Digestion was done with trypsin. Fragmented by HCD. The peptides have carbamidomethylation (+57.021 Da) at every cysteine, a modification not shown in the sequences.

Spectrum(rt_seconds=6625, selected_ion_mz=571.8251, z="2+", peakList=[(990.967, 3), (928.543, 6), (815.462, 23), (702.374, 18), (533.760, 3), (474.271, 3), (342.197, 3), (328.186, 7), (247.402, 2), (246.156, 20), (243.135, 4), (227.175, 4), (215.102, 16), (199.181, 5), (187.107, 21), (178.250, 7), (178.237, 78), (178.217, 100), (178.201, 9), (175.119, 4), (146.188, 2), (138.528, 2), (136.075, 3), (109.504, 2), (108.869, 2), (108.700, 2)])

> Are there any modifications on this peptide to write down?
None to report.

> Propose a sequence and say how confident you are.
DVILEVLDAR
Conf.: 0.99

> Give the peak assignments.
y1 175.12, y2 246.16, y4 474.27, y6 702.37, y7 815.46, y8 928.54, b2 215.10, b3 328.19, a2 187.11

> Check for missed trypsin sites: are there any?
Count: 0.